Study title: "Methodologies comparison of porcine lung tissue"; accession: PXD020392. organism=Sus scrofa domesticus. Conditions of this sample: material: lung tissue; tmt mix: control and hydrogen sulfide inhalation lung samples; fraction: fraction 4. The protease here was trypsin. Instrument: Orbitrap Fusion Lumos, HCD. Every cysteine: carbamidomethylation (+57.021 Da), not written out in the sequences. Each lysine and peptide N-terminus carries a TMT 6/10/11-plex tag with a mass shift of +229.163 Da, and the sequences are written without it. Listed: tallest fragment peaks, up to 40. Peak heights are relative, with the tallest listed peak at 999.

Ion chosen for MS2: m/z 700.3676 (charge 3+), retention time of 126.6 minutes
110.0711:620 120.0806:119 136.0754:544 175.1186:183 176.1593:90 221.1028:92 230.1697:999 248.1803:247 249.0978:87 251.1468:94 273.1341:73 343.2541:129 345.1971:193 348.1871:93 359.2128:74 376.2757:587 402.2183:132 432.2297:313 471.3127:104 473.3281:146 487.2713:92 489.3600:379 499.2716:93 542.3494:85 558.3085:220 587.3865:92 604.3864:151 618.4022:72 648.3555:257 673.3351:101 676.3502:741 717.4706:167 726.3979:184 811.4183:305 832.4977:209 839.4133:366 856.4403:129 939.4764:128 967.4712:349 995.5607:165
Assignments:
imm H 110.07
imm F 120.08
imm Y 136.08
intact tag 230.17
b1 345.20
y1 376.28
b2 432.23
y2 489.36
y3 604.39
a4 648.36
b4 676.35
y4 717.47
a5 811.42
y5 832.50
b5 839.41
a6 939.48
b6 967.47
y6 995.56
Suggested sequence: DSPFYQHYDLDLK - confident, 99%
Elemental formula: C92[13C]8H145N19[15N]2O28; Theoretical neutral mass: 2098.0777 Da; Mass error: +1.6 ppm; Matched intensity: 72%; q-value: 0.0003; Measured neutral mass: 2098.081 Da; Residues whose order the peaks leave open: P3-F4